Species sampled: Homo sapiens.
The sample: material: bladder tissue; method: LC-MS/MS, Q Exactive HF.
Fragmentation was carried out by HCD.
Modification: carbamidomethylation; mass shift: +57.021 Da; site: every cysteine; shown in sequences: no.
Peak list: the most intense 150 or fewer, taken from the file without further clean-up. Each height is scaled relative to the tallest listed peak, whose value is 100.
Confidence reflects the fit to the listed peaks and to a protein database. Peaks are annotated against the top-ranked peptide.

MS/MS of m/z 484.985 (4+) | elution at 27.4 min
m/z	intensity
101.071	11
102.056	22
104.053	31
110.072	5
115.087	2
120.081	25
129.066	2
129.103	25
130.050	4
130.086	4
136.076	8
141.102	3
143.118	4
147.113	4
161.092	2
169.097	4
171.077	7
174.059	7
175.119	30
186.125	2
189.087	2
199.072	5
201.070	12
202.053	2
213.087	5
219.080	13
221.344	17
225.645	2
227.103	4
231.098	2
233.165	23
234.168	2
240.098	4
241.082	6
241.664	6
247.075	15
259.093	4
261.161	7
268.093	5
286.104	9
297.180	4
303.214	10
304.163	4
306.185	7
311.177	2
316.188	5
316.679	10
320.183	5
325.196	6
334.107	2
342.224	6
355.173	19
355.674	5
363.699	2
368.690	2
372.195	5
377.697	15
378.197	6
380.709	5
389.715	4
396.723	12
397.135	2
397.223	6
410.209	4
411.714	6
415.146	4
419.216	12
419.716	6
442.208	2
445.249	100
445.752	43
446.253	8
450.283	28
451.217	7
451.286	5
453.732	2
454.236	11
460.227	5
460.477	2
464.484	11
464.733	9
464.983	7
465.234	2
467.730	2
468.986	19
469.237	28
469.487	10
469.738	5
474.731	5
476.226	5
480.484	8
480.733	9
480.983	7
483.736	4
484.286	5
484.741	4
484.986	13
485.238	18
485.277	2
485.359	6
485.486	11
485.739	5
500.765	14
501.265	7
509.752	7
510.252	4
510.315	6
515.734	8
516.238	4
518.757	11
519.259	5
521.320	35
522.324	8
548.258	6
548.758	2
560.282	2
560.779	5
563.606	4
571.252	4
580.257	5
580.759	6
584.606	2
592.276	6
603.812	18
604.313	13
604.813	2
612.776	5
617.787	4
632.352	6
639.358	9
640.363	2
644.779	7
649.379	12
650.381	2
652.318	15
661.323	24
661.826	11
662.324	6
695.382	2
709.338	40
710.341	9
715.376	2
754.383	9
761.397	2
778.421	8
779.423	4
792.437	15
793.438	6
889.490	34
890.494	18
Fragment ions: 175.119 y1, 303.214 y2, 450.283 y3, 225.645 y3++, 521.320 y4, 261.161 y4++, 649.379 y5, 325.196 y5++, 778.421 y6, 389.715 y6++, 454.236 y7++, 518.757 y8++, 592.276 y9++, 584.606 y14+++, 186.125 b2, 342.224 b3, 510.315 b5, 639.358 b6, 320.183 b6++, 754.383 b7, 377.697 b7++, 451.217 b8++, 515.734 b9++, 580.257 b10++, 644.779 b11++, 632.352 y5-NH3, 316.679 y5-NH3++, 761.397 y6-NH3, 380.709 y6-H2O++, 509.752 y8-H2O++, 169.097 b2-NH3, 311.177 b6-H2O++, 368.690 b7-H2O++, 442.208 b8-H2O++, 571.252 b10-H2O++, 468.986 precursor-CH4SO++++, 480.484 precursor-H2O++++, 480.733 precursor-NH3++++, 484.986 precursor++++, 101.071 imm(Q), 102.056 imm(E), 104.053 imm(M), 120.081 imm(F), 378.197 b7++ isotope, 451.286 y3 isotope, 469.237 precursor-CH4SO++++ isotope, 469.487 precursor-CH4SO++++ 2nd isotope, 469.738 precursor-CH4SO++++ 3rd isotope, 480.983 precursor-NH3++++ isotope, 485.238 precursor++++ isotope, 485.486 precursor++++ 2nd isotope, 485.739 precursor++++ 3rd isotope, 510.252 y8-H2O++ isotope, 516.238 b9++ isotope, 519.259 y8++ isotope, 522.324 y4 isotope, 580.759 b10++ isotope, 640.363 b6 isotope, 650.381 y5 isotope, 779.423 y6 isotope
Top candidate: GKRPAEDM(+15.99)EEEQAFKR
Confidence: 0.99
Modified residues: oxidation on M8
Cleavages seen: 13 of 15
Protein match: Heterogeneous nuclear ribonucleoprotein K (HNRNPK, P61978)
Species: Homo sapiens